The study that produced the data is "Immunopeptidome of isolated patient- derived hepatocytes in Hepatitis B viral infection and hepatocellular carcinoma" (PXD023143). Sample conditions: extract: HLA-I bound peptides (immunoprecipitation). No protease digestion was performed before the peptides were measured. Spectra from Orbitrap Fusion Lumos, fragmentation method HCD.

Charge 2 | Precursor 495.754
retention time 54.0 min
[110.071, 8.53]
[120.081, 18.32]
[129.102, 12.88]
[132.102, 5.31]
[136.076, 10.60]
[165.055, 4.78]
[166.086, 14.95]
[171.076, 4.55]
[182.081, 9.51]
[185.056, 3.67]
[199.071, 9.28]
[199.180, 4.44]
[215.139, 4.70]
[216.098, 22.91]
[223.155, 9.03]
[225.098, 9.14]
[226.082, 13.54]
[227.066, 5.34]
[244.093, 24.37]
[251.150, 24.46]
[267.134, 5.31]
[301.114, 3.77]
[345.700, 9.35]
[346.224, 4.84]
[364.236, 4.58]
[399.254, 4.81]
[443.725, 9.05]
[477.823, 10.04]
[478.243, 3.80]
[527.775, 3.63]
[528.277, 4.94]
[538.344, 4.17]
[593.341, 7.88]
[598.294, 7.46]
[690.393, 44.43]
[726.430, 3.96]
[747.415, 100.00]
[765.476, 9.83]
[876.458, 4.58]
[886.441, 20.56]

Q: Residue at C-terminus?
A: F = phenylalanine.

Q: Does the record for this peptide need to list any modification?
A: No, there is none to report.

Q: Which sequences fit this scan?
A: NEGPGRLTF (confidence 99%)

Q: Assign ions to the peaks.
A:
immonium F: 120.08
y1: 166.09
int(LT): 215.14
a2: 216.10
b2-H2O: 226.08
b2-NH3: 227.07
b2: 244.09
y2: 267.13
b3: 301.11
y6++: 345.70
y5: 593.34
y6: 690.39
y7: 747.42
y8: 876.46

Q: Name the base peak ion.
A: The ion y7 gives the peak at m/z 747.415; it corresponds to the last 7 residues (GPGRLTF), charge 1+.

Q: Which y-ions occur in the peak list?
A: y1, y2, y5, y6, y7 and y8.